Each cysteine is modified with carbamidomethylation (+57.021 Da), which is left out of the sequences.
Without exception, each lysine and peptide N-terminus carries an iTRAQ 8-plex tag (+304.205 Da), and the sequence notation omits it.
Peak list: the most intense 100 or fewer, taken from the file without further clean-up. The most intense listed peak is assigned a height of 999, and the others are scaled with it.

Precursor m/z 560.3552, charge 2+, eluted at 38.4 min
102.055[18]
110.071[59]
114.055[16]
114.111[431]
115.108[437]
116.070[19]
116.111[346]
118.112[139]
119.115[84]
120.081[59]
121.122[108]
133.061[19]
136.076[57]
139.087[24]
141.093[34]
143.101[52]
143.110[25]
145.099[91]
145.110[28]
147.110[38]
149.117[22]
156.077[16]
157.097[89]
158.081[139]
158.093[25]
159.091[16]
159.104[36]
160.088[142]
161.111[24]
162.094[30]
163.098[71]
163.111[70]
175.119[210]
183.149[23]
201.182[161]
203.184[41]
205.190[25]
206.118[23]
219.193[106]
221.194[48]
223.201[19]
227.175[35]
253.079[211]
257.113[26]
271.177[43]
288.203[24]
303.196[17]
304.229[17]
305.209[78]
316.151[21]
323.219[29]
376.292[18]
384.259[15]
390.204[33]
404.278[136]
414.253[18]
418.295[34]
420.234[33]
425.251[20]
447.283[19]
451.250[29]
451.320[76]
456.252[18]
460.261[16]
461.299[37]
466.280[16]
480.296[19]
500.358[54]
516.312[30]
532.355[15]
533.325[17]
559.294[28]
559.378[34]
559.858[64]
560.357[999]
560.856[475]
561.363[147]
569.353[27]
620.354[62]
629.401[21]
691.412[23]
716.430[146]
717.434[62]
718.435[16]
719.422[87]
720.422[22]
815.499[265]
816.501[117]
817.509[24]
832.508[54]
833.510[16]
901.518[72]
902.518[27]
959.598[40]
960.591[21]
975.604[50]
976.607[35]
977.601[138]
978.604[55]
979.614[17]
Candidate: VSEVILR 98%
Mods: only the fixed ones
Molecular formula: C43[13C]7H90N13[15N]O14
Monoisotopic mass: 1118.6966 Da
Error: -0.7 ppm
Matched intensity: 55%
Bonds covered: 6 of 6
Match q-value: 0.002
Source protein: Transmembrane protein 214 (C7M84_001465, A0A423TTV6)
Protein positions: 647-653
Measured neutral mass: 1118.696 Da
Fragment assignments:
m/z 102.055: immonium E
m/z 114.111: reporter
m/z 115.108: reporter
m/z 116.111: reporter
m/z 118.112: reporter
m/z 119.115: reporter
m/z 121.122: reporter
m/z 158.093: y1-NH3
m/z 175.119: y1
m/z 271.177: y2-NH3
m/z 288.203: y2
m/z 316.151: internal SEV
m/z 376.292: a1
m/z 384.259: y3-NH3
m/z 404.278: b1
m/z 500.358: y4
m/z 560.357: precursor++
m/z 560.856: precursor++ 13C
m/z 561.363: precursor++ 13C2
m/z 620.354: b3
m/z 629.401: y5
m/z 716.430: y6
m/z 717.434: y6 13C
m/z 718.435: y6 13C2
m/z 719.422: b4
m/z 720.422: b4 13C
m/z 832.508: b5
m/z 833.510: b5 13C

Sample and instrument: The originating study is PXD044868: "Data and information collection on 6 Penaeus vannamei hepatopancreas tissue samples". The sample analysed here came from Penaeus vannamei. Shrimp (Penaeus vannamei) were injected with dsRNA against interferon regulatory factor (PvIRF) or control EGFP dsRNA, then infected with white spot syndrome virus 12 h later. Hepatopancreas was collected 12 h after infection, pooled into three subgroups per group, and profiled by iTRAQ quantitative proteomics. Sample conditions: material: hepatopancreas; treatment: white spot syndrome virus infection; time: 12 h post infection. The proteins were cleaved with trypsin. The experiment used Q Exactive HF as its mass spectrometer.